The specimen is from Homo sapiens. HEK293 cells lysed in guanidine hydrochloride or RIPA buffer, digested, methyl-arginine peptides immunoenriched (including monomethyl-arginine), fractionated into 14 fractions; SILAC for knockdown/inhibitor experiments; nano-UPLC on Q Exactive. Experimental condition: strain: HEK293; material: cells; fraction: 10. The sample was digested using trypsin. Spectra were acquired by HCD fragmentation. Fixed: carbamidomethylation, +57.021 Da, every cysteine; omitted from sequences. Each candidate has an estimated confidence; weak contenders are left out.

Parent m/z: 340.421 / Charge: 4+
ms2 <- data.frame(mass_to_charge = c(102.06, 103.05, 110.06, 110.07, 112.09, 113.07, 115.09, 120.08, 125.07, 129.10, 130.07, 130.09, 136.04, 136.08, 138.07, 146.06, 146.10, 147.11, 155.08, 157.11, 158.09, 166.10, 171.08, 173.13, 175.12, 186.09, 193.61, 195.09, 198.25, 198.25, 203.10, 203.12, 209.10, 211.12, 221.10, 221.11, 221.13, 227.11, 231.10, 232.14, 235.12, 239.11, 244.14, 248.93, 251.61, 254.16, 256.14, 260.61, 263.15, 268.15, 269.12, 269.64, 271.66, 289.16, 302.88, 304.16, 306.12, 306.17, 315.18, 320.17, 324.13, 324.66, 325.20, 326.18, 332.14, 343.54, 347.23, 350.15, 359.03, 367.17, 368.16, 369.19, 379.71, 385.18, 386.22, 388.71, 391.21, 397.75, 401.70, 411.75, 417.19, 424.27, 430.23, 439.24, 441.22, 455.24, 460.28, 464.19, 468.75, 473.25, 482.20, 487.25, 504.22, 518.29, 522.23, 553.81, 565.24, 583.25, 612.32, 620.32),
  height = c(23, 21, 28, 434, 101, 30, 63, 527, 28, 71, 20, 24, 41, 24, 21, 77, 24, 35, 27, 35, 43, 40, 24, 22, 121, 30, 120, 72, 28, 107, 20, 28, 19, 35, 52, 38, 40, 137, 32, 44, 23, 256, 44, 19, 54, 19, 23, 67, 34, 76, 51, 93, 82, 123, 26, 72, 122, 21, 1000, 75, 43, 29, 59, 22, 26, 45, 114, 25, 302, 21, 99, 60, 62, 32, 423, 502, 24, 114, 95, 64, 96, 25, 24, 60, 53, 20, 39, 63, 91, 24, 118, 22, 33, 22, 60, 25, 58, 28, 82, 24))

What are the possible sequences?
HTENTFSRPGGR
Certainty: 0.99

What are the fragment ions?
Imm-E 102.06
Imm-H 110.07
Imm-R-NH3 112.09
Imm-F 120.08
internal-PG 155.08
y1-H2O 157.11
y1-NH3 158.09
y1 175.12
y4^2 193.61
internal-TE-CO 203.10
a2 211.12
b2-H2O 221.10
internal-TE 231.10
y2 232.14
b2 239.11
internal-SR 244.14
internal-RP 254.16
y5-NH3^2 263.15
y5^2 271.66
y3 289.16
y6-H2O^2 306.17
y6^2 315.18
b3-H2O 350.15
b3 368.16
y4-NH3 369.19
y7-H2O^2 379.71
y4 386.22
y7^2 388.71
internal-FSR 391.21
y8-H2O^2 430.23
y8^2 439.24
b4-H2O 464.19
b4 482.20
y9-H2O^2 487.25
b5-H2O 565.24
b5 583.25
y6-NH3 612.32